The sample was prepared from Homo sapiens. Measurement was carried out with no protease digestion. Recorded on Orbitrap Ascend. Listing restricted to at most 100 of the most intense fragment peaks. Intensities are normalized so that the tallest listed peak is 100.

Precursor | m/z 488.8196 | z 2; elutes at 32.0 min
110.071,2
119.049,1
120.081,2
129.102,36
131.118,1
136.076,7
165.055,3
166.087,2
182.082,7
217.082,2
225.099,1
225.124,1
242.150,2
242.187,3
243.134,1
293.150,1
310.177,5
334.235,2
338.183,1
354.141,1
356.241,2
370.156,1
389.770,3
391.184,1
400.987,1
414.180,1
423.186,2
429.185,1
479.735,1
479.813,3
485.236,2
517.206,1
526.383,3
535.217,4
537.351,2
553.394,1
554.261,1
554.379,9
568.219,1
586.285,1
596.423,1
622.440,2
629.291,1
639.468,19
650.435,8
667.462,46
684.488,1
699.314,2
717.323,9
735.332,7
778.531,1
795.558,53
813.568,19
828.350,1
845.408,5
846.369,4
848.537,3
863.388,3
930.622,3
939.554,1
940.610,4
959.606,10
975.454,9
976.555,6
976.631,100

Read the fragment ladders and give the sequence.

Precursor neutral mass is 975.625 Da (m/z 488.8196, charge state 2+).

Starting from water plus a proton (19.018), the y series reads from the C-terminus:
y1 182.082: +163.064 = Y
y2 310.177: +128.095 = K
y? 848.537: +538.360 = an unassigned stretch
Remainder from the last y ion to MH+: 128.09 = K

b series, read from the N-terminus, beginning at a proton (1.007):
b? 356.241: +355.234 = an unassigned stretch
b? 554.379: +198.138 = possibly V + V
b? 667.462: +113.083 = L/I
b? 795.558: +128.096 = K
The gap from the last b ion to the whole peptide (MH+, less water) is 163.06, which corresponds to Y

Between the cleavages of b 356.241 and y 848.537, by the precursor mass: 227.14 = possibly A + R, or L/I + N, or Q + V

Sequence with mass gaps: K[gap 227.14][gap 198.138]LKY. Mass does not tell L from I, so L stands for either.

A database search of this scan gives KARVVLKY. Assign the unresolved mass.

AR weighs 227.138, for the gap of 227.14.
VV weighs 198.137, for the gap of 198.138.
Calculated mass 975.623 Da; observed 975.625 Da.

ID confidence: confident
Assigned peaks: 136.076 imm(Y), 182.082 y1, 293.150 y2-NH3, 310.177 y2, 334.235 b6++, 356.241 b3, 389.770 b7-NH3++, 479.813 p-H2O++, 526.383 a5, 537.351 b5-NH3, 554.379 b5, 639.468 a6, 650.435 b6-NH3, 667.462 b6, 778.531 b7-NH3, 795.558 b7, 848.537 y7, 976.631 p
Probably co-isolated: MKMTHSEL [z=2] - 391.184 b3, 485.236 y4, 586.285 y5, 629.291 b5, 717.323 y6